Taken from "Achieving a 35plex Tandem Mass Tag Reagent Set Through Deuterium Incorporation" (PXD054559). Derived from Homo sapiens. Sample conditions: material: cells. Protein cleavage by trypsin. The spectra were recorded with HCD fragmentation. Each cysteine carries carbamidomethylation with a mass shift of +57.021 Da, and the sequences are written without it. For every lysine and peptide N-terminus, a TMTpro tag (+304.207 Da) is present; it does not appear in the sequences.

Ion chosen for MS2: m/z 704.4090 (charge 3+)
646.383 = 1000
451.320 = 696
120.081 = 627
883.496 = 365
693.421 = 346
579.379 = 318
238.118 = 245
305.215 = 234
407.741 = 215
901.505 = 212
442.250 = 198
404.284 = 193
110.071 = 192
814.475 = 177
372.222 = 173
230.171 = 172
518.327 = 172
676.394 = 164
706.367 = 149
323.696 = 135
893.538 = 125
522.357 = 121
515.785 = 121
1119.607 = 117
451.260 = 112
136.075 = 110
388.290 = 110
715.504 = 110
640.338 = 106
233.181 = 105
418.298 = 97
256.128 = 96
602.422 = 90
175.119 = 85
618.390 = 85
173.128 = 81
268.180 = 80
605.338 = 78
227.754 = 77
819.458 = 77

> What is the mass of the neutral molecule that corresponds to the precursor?
First m/z − 1.00728, then × 3: 2110.205 Da.

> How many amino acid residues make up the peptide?
15 residues in total.

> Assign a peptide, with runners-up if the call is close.
VNQPASFAVSLNGAK, 0.99

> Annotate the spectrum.
120.081 = Imm-F, 238.118 = internal PAS-H2O, 256.128 = internal PAS, 305.215 = tag ion, 404.284 = b1, 451.320 = y1, 518.327 = b2, 522.357 = y2, 579.379 = y3, 618.390 = a3, 646.383 = b3, 676.394 = y4-NH3, 693.421 = y4, 814.475 = b5, 883.496 = b6-H2O, 893.538 = y6, 901.505 = b6, 1119.607 = b8

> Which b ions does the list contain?
b1, b2, b3, b5, b6 and b8.

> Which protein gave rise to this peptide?
Filamin-A (FLNA, P21333), residues 2347 to 2361.

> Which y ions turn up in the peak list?
y1, y2, y3, y4 and y6.

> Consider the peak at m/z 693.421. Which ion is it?
m/z 693.421 is assigned as y4, that is, the last 4 residues (NGAK), charge 1+.